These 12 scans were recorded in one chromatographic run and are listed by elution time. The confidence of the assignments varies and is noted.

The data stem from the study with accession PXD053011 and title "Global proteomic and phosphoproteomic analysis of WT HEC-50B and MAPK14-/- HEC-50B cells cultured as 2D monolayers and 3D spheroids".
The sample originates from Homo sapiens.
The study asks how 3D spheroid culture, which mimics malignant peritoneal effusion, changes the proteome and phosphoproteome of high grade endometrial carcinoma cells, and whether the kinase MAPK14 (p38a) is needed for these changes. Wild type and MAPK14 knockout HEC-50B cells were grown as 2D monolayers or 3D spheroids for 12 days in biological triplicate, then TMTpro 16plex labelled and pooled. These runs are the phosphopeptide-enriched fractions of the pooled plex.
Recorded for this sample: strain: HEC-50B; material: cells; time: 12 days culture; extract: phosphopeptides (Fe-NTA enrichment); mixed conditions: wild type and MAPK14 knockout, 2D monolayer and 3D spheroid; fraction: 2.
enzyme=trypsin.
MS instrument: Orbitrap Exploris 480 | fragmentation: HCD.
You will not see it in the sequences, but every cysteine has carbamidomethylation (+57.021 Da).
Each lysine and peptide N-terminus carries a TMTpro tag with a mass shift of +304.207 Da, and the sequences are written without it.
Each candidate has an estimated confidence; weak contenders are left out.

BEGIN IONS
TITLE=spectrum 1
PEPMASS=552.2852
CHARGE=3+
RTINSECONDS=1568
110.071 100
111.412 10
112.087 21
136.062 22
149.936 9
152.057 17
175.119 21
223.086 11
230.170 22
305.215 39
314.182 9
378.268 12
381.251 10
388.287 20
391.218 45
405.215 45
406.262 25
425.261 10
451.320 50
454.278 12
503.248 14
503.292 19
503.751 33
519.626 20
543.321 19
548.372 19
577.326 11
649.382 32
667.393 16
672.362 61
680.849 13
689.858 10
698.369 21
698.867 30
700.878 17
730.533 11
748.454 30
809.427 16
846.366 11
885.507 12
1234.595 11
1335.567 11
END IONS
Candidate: THEHVS[Phospho]EK
Confidence: probable
Neutral mass: 1653.834 Da
Ion assignments: 110.071: immonium H | 305.215: intact tag | 378.268: a1 | 405.215: b4^2 | 406.262: b1 | 451.320: y1 | 519.626: p-H3PO4^3 | 543.321: b2 | 649.382: y3-H3PO4 | 672.362: b3 | 748.454: y4-H3PO4 | 809.427: b4 | 885.507: y5-H3PO4

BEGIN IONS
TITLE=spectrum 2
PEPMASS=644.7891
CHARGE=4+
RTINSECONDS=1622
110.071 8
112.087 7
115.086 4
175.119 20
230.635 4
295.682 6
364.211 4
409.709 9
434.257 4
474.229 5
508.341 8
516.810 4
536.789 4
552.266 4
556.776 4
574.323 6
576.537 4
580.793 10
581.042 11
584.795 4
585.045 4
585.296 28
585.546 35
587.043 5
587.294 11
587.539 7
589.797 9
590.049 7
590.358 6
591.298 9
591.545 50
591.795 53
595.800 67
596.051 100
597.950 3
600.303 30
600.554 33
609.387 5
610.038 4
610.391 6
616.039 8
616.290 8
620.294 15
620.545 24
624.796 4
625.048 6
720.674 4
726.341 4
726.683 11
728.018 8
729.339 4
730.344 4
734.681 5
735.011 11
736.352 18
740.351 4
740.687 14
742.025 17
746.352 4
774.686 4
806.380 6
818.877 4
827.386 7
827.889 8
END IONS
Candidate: unknown
Neutral mass: 2575.127 Da

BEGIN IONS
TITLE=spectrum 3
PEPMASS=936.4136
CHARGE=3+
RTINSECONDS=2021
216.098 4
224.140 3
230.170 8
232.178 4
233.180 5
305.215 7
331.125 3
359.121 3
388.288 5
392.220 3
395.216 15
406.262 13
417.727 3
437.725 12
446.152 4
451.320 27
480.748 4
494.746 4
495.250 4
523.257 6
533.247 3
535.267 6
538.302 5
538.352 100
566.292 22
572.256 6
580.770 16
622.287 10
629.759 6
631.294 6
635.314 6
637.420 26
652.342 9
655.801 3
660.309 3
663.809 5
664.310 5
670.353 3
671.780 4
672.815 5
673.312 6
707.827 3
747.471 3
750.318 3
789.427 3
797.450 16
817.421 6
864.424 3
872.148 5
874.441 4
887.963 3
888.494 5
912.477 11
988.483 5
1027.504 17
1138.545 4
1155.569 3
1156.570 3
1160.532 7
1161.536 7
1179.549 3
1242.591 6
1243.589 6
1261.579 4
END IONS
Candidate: no reliable match
Neutral mass: 2806.219 Da

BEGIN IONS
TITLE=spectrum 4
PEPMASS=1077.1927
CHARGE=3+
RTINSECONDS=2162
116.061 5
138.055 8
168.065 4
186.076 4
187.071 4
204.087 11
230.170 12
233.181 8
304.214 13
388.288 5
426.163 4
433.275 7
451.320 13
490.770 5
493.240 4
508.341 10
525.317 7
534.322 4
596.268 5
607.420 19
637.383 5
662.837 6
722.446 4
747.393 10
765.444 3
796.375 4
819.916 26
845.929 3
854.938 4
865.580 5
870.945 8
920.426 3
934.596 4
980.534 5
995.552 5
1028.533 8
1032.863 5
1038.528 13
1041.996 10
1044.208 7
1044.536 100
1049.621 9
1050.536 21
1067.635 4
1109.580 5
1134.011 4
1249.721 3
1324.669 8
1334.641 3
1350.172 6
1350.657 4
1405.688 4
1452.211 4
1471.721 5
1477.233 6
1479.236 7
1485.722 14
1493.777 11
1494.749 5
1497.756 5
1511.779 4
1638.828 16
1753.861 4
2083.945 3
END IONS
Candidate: no peptide assigned
Neutral mass: 3228.556 Da

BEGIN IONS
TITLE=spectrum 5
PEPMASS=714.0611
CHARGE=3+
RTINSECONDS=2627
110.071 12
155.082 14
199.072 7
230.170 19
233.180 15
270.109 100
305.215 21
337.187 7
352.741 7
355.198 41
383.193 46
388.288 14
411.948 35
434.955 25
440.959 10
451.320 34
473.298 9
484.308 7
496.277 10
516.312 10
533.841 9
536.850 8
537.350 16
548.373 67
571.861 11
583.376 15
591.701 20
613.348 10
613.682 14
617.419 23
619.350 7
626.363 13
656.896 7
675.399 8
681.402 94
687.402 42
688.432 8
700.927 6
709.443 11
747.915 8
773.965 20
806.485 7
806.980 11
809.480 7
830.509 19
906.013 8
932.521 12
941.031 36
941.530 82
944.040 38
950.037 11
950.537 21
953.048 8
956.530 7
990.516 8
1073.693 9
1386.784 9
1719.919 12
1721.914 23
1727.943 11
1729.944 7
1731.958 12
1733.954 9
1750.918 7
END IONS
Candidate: NYVLNYLAT[Phospho]RPK
Confidence: uncertain
Neutral mass: 2139.161 Da
Ion assignments: 305.215: intact tag | 352.741: y3^2 | 451.320: y1 | 548.373: y2 | 747.915: b10-H3PO4^2 | 956.530: y5 | 1721.914: y11

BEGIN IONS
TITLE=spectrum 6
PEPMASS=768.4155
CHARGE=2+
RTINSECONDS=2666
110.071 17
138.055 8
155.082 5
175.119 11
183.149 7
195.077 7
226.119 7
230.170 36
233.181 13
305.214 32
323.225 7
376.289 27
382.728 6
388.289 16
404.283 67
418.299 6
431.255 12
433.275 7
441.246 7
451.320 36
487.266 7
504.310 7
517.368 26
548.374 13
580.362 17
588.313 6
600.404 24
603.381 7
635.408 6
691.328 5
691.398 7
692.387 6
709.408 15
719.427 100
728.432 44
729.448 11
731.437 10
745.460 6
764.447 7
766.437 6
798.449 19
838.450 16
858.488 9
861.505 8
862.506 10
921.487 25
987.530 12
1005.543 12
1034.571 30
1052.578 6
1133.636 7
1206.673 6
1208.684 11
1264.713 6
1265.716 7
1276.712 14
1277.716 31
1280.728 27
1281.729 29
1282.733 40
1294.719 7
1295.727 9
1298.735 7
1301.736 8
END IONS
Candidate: VIT[Phospho]EEEK
Confidence: favoured
Next best: VLT[Phospho]EEEK - outside chance
Neutral mass: 1534.816 Da
Ion assignments under the best match: 305.214: intact tag | 376.289: a1 | 404.283: b1 | 451.320: y1 | 517.368: b2 | 580.362: y2 | 600.404: b3-H3PO4 | 691.398: y3-H2O | 709.408: y3 | 719.427: p-H3PO4^2 | 729.448: b4-H3PO4 | 838.450: y4 | 858.488: b5-H3PO4 | 921.487: y5-H3PO4 | 987.530: b6-H3PO4 | 1034.571: y6-H3PO4

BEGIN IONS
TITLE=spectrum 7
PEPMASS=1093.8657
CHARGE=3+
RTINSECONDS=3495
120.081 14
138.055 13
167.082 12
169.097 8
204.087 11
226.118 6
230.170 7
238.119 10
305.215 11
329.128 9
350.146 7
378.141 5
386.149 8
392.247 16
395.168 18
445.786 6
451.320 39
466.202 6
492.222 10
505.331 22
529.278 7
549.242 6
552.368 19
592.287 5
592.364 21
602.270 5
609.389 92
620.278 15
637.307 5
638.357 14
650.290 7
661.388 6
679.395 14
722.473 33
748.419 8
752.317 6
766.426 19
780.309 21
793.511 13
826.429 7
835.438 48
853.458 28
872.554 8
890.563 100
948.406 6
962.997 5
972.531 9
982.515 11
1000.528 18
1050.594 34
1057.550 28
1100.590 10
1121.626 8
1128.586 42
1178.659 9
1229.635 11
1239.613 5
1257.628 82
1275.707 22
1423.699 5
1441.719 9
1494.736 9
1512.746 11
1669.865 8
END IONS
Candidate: none found
Neutral mass: 3278.575 Da

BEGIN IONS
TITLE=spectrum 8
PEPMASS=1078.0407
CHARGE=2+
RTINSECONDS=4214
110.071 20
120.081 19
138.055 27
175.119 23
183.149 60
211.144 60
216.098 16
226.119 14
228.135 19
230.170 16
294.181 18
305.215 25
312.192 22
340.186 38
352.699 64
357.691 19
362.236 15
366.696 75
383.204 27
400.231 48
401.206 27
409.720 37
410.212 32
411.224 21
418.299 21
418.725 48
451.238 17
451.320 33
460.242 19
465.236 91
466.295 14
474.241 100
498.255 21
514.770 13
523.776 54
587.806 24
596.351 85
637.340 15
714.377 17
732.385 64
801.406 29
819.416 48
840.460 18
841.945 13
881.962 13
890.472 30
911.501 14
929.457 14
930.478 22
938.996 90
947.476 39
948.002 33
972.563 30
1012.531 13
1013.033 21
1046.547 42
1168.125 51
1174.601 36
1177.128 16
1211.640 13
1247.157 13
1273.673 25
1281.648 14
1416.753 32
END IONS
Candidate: unidentified
Neutral mass: 2154.067 Da

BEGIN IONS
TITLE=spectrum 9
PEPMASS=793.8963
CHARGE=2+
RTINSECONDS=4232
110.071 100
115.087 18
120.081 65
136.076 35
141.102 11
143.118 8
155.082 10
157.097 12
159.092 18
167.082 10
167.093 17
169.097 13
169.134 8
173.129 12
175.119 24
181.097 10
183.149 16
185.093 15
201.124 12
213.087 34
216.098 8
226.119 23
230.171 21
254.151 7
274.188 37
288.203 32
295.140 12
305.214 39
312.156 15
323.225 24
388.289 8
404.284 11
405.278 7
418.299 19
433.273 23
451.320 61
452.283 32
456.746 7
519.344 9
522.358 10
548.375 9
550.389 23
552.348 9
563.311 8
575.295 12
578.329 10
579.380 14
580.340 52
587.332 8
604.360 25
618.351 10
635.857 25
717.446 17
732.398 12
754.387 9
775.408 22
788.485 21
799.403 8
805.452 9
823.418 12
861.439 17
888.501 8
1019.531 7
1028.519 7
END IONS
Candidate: no peptide assigned
Neutral mass: 1585.778 Da

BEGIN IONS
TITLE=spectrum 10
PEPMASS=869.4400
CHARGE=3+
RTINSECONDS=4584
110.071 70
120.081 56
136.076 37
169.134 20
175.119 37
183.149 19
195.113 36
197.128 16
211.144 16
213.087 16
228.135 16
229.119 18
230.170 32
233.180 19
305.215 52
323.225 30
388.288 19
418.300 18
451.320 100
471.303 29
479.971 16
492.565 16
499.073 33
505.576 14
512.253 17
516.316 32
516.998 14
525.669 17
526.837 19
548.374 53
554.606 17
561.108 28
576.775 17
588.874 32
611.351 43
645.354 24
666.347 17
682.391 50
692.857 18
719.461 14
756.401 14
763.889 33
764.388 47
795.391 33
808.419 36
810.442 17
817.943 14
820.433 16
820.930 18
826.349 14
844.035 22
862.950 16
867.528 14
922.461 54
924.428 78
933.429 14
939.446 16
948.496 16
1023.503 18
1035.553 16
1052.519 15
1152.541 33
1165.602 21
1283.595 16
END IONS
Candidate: not identified
Neutral mass: 2605.298 Da

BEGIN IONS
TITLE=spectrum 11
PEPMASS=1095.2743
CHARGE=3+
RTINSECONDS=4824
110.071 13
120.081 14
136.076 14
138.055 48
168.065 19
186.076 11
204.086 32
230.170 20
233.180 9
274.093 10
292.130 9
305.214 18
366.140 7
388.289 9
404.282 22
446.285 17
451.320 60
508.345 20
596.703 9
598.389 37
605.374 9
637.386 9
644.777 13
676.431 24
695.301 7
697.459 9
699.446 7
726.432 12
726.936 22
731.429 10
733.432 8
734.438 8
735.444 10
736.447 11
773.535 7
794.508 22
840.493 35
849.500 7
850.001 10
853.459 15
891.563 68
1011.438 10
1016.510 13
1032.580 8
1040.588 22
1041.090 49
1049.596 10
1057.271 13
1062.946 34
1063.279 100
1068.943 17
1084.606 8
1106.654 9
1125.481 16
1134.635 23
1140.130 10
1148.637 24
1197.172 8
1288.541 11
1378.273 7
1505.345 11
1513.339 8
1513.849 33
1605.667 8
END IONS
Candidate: VPRVSLERLDLDLT[Phospho]ADSQPPVFK
Confidence: uncertain
Next best: VPRVS[Phospho]LERLDLDLTADSQPPVFK - outside chance; VPRVSLERLDLDLTADS[Phospho]QPPVFK - outside chance
Neutral mass: 3282.801 Da
Ion assignments under the best match: 120.081: immonium F | 305.214: intact tag | 366.140: internal LT[Phospho]A | 404.282: b1 | 446.285: y5^2 | 451.320: y1 | 598.389: y2 | 697.459: y3 | 726.432: b10-H2O^2 | 726.936: b10-NH3^2 | 735.444: b10^2 | 794.508: y4 | 840.493: b12-H2O^2 | 849.500: b12^2 | 850.001: b12^2 iso1 | 891.563: y5 | 1040.588: b16-H3PO4^2 | 1041.090: b16-H3PO4^2 iso1 | 1106.654: y7

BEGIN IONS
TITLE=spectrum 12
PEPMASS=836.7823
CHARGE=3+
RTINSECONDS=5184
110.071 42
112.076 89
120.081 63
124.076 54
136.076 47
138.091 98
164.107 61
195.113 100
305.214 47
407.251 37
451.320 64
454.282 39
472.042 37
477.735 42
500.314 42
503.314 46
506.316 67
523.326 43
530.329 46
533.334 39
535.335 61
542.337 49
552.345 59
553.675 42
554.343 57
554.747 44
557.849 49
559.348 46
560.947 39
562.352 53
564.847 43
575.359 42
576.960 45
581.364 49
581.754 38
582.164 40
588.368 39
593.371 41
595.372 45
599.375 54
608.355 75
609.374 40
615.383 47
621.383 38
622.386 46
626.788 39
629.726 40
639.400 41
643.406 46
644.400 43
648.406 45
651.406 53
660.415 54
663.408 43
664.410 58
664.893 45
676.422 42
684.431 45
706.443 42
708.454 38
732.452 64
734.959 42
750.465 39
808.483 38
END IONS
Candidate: none found
Neutral mass: 2507.325 Da